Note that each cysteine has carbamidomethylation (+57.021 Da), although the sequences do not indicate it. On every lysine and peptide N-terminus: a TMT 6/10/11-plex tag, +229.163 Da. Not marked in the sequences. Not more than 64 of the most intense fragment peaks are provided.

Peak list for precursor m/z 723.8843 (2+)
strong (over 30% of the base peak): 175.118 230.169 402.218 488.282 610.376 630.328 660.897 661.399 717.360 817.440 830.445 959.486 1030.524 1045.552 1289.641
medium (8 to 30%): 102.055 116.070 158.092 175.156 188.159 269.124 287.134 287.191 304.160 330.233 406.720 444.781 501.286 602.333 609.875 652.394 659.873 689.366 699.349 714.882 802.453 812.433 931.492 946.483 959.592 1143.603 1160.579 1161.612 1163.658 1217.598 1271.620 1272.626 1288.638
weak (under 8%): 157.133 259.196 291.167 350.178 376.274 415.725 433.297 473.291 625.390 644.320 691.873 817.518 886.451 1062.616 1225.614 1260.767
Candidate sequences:
1) GDVESIEAIQ(deam)R 0.99
Elemental formula: C58[13C]4H104N15[15N]O23
Precursor error: -1.7 ppm
Share of listed intensity explained: 61%
Backbone bonds with an ion: 10 of 10
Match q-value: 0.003
From protein: Leucine-rich PPR motif-containing protein, mitochondrial (Lrpprc, Q6PB66)
Protein positions: 1152-1162
Species: Mus musculus
Neutral mass: 1445.754 Da
Order not fixed by the main ion series: none
Annotated peaks: [(175.118, "y1+"), (304.160, "y2+"), (488.282, "y4+"), (817.440, "y7+"), (946.483, "y8+"), (1045.552, "y9+"), (1160.579, "y10+"), (287.191, "b1+"), (402.218, "b2+"), (501.286, "b3+"), (630.328, "b4+"), (717.360, "b5+"), (830.445, "b6+"), (959.486, "b7+"), (1030.524, "b8+"), (1143.603, "b9+"), (158.092, "y1-NH3+"), (287.134, "y2-NH3+"), (699.349, "b5-H2O+"), (812.433, "b6-H2O+"), (259.196, "a1+"), (473.291, "a3+"), (602.333, "a4+"), (689.366, "a5+"), (802.453, "a6+"), (931.492, "a7+"), (714.882, "parent-H2O++"), (102.055, "immonium E"), (230.169, "tag ion")]

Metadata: Species sampled: Mus musculus. Sample details: strain: C57BL/6J; genotype: wild type. Cleavage enzyme: trypsin. Instrument = Orbitrap Fusion Lumos.